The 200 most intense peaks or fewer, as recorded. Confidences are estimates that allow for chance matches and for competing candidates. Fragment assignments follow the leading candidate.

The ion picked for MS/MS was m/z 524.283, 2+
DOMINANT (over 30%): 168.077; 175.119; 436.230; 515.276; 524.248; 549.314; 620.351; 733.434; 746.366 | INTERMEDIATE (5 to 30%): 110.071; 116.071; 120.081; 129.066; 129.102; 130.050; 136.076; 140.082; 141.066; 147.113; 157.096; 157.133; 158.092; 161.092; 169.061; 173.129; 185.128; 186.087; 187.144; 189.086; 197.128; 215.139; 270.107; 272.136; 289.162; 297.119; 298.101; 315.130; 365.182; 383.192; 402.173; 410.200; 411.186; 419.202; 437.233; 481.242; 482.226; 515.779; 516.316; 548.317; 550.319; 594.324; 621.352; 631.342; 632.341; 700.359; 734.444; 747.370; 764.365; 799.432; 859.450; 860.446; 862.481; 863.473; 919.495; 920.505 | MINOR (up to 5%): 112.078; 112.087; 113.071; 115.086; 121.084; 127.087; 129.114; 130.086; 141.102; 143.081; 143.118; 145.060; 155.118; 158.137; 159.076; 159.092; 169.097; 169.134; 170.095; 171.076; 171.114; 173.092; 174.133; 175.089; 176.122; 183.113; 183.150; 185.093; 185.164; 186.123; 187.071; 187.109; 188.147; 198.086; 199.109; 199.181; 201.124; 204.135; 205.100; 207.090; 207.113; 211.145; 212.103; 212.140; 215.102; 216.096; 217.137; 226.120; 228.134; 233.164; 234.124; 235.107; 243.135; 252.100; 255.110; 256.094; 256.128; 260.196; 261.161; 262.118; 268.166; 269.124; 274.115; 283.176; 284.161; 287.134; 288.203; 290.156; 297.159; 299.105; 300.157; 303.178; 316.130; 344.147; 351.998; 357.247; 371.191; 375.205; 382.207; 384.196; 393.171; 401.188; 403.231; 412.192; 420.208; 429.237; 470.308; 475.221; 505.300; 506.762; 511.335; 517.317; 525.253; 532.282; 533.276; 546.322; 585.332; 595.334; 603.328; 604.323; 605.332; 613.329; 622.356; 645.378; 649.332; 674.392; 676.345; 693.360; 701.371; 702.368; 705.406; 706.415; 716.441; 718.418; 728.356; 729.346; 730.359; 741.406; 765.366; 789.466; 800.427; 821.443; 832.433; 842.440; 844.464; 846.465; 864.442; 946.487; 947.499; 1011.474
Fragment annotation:
- y1 +R, 175.119
- y2 +N, 289.162
- y3 +F, 436.230
- y4 +I, 549.314
- y5 +A, 620.351
- y6 +I, 733.434
- y7 +E, 862.481
- y8 +G, 919.495
- b2 +QG, 186.087
- b3 +E, 315.130
- y2-NH3, 272.136
- y3-NH3, 419.202
- y4-NH3, 532.282
- y5-NH3, 603.328
- y7-H2O, 844.464
- b2-H2O, 168.077
- b2-NH3, 169.061
- b3-H2O, 297.119
- b3-NH3, 298.101
- b4-H2O, 410.200
- b4-NH3, 411.186
- b5-H2O, 481.242
- b5-NH3, 482.226
- b6-H2O, 594.324
- a2, 158.092
- a3, 287.134
- prec-H2O^2, 515.276
- int. IA-CO, 157.133
- int. GE-CO, 159.076
- int. IA, 185.128
- int. GE, 187.071
- int. EI-CO, 215.139
- int. IF-CO, 233.164
- int. FN-CO, 234.124
- int. EI, 243.135
- int. IF, 261.161
- int. FN, 262.118
- int. GEI, 300.157
- int. GEIA, 371.191
- int. IFN, 375.205
- imm. R-NH3, 112.087
- imm. F, 120.081
- imm. R, 129.114
- imm. F M+1, 121.084
- int. IA-CO M+1, 158.137
- y1 M+1, 176.122
- b3-NH3 M+1, 299.105
- b4-NH3 M+1, 412.192
- y3-NH3 M+1, 420.208
- y3 M+1, 437.233
- prec-H2O^2 M+1, 515.779
- y4 M+1, 550.319
- y5 M+1, 621.352
- y5 M+2, 622.356
- y6 M+1, 734.444
- y8 M+1, 920.505
Interpretation: QGEIAIFNR
Confidence in the match: 0.99
Modified residues: none; Elemental formula: C46H74N14O14; Calculated mass: 1046.5509 Da; Bond coverage: 8 of 8; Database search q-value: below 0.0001; Taxon: Cupriavidus metallidurans; Observed mass: 1046.551 Da; Order not shown by the fragments: none

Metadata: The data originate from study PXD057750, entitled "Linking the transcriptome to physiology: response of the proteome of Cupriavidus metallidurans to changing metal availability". Sample: Cupriavidus metallidurans CH34. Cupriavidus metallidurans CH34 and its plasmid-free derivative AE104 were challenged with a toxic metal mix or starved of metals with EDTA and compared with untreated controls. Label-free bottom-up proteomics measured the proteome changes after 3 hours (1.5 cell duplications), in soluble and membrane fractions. Recorded for this sample: medium: Tris-buffered mineral salt medium with sodium gluconate. Enzyme: trypsin. Measured on Orbitrap Exploris 480 (HCD).